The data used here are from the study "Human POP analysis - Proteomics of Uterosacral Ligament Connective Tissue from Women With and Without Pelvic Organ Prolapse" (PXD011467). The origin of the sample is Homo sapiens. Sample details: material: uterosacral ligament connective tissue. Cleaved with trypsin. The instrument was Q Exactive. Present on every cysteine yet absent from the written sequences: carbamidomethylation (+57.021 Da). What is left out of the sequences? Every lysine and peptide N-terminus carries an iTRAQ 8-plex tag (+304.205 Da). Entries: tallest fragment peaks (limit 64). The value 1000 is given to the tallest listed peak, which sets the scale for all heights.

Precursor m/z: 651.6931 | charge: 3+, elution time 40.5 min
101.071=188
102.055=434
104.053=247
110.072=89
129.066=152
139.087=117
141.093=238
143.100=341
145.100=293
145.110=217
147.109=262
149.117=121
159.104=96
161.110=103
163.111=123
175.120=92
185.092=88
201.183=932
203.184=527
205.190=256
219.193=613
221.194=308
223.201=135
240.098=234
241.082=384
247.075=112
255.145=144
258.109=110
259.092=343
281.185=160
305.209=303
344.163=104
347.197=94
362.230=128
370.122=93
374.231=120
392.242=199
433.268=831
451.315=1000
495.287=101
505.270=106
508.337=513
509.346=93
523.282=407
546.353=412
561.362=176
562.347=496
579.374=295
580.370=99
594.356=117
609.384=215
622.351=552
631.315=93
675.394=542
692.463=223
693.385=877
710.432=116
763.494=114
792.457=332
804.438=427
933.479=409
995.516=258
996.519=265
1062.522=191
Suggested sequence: QLEEEQ[+0.9840]QALQK
Confidence: highly likely, 90%
Alternatives: QLEEEQQ[+0.9840]ALQK - less likely, 5%
The site of the modification is ambiguous.
Mods: deamidation on Q6; Chemical formula: C70[13C]14H141N21[15N]2O29; Calculated mass: 1952.0676 Da; Mass error: -5.2 ppm; Explained intensity: 34%; Cleavages seen: 10 of 10; Order not shown by the fragments: none
Peak assignments (top candidate): 101.071 = immonium Q, 102.055 = immonium E, 305.209 = cleaved tag, 433.268 = b_1, 451.315 = y_1, 546.353 = b_2, 561.362 = y_2-H2O, 562.347 = y_2-NH3, 579.374 = y_2, 675.394 = b_3, 692.463 = y_3, 763.494 = y_4, 804.438 = b_4, 933.479 = b_5, 1062.522 = b_6